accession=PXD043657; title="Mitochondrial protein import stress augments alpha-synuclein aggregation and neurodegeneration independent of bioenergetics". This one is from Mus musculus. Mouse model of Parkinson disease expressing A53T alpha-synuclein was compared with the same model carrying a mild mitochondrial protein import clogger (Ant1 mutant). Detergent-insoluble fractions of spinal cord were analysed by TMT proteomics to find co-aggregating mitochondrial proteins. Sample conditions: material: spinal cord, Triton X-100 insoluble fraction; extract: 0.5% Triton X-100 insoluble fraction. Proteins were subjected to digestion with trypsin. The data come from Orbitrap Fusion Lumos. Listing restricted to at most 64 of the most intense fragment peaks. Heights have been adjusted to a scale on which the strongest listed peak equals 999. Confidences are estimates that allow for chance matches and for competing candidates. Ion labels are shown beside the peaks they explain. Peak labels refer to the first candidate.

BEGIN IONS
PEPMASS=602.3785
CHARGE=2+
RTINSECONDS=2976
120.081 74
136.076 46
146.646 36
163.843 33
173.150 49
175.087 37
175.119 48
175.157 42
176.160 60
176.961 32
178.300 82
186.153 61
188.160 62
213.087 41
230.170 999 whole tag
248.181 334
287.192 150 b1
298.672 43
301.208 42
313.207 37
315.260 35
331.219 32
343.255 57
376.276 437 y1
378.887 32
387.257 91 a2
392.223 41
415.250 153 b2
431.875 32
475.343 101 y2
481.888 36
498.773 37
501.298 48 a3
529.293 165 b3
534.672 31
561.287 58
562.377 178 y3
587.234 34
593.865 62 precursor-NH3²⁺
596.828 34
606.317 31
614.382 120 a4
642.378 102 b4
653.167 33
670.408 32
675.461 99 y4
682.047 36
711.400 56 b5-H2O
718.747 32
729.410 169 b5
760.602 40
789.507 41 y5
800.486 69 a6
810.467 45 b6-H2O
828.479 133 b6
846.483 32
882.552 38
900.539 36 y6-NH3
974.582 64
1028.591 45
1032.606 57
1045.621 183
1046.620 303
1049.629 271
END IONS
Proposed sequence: [+229.1629]-GQNLSVK[+229.1629]
Match confidence: almost certain, 99%
PTMs: a TMT 6/10/11-plex tag on the N-terminus and a TMT 6/10/11-plex tag on K7; Precursor mass error: +3.0 ppm; Share of listed intensity explained: 54%; Backbone bonds with an ion: 6 of 6; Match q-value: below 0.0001; From protein: LOC72520 protein (LOC72520, Q811J2); Position in protein: 72-78; Observed mass: 1202.742 Da